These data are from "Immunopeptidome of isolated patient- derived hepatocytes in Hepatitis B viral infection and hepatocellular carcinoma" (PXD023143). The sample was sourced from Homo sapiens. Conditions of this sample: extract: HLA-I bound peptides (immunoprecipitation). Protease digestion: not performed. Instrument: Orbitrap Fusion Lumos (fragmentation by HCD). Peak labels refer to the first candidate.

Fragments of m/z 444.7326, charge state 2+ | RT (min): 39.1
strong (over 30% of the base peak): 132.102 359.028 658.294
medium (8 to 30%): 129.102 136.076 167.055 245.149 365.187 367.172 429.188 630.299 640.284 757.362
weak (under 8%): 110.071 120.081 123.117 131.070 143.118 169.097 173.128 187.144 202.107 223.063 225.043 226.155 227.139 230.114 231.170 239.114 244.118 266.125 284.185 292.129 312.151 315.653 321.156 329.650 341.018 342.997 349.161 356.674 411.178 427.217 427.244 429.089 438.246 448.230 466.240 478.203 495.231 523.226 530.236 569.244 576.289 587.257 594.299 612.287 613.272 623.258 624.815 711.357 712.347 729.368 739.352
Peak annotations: 110.07 -> immonium H, 132.10 -> y1, 136.08 -> immonium Y, 230.11 -> internal TGA, 231.17 -> y2, 292.13 -> b2, 329.65 -> b6^2+, 349.16 -> internal QHT-H2O, 367.17 -> internal QHT, 411.18 -> b3-H2O, 429.19 -> b3, 530.24 -> b4, 569.24 -> b5-H2O, 587.26 -> b5, 630.30 -> a6, 640.28 -> b6-H2O, 658.29 -> b6, 729.37 -> a7, 739.35 -> b7-H2O, 757.36 -> b7
Rank 1: YQHTGAVL (99%)
PTMs: none; Calculated monoisotopic mass: 887.4501 Da; Matched intensity: 45%; Backbone bonds with an ion: 6 of 7; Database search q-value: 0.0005; Neutral mass: 887.451 Da; Order not fixed by the main ion series: Y1-Q2